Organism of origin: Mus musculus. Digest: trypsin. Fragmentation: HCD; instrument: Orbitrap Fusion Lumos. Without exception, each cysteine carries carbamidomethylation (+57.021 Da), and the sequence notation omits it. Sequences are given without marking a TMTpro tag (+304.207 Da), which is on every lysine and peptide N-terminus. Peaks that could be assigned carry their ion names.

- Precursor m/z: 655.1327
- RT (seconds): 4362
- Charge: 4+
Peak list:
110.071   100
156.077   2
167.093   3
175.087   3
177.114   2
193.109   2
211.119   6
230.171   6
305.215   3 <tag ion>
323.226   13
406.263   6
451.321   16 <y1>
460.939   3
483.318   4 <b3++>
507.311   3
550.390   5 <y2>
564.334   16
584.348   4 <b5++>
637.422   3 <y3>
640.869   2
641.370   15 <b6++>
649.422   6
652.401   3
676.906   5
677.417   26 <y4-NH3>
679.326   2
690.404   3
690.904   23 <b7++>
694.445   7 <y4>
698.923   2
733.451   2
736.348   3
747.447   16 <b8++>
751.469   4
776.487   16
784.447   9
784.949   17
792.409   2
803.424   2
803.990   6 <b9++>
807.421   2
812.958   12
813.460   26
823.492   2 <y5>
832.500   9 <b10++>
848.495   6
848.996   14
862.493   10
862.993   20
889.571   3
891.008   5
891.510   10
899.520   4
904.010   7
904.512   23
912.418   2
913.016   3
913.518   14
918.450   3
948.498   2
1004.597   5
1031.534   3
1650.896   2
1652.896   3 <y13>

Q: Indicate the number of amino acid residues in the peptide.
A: The peptide is 16 residues long.

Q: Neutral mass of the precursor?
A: Evaluating 4 × (m/z − 1.00728) gives 2616.502 Da.

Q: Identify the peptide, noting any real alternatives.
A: DIKSDNVLLGMEGSVK
Match confidence: very high, 99%

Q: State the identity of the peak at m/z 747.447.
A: What appears at m/z 747.447 is b8++, namely the first 8 residues (DIKSDNVL), charge 2+.

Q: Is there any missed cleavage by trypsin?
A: Total missed: 1 (after K3).

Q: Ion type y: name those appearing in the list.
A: y1, y2, y3, y4, y5 and y13.

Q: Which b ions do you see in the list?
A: b3, b5, b6, b7, b8, b9 and b10.